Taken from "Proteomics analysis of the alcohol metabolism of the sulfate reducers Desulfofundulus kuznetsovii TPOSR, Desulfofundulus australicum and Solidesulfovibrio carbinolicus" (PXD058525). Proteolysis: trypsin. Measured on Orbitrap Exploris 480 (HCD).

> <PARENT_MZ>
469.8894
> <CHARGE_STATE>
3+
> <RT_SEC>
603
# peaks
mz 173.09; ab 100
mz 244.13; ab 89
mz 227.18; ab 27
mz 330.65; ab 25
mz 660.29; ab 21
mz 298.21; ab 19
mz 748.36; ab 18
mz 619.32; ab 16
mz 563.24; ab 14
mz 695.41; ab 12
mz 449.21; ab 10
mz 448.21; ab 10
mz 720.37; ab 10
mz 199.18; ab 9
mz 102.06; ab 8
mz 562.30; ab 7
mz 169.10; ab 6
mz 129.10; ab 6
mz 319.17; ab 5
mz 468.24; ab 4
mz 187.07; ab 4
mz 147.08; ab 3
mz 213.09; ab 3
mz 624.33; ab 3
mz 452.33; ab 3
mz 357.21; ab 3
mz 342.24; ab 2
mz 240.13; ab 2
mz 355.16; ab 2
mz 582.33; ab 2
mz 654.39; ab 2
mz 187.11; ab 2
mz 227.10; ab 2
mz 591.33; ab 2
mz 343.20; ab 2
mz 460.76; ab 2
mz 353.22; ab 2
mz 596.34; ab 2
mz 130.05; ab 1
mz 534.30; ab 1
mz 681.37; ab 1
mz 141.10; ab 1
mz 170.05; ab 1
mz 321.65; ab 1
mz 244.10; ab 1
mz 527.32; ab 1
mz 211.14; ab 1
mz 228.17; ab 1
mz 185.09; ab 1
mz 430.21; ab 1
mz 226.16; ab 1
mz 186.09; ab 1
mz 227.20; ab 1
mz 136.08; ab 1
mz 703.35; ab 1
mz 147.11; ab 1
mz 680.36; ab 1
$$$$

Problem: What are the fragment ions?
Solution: y3 319.17, y4 448.21, y5 563.24, y6 660.29, y6^2 330.65, b3 449.21, b4 562.30, b5 619.32, b6 748.36, y4-18 430.21, y6-18^2 321.65, a4 534.30, a5 591.33, a6 720.37, Imm-E 102.06, Imm-Y 136.08

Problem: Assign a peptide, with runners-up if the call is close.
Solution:
1. RYELGEPDESGR - 99%

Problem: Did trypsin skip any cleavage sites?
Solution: 1: after R1.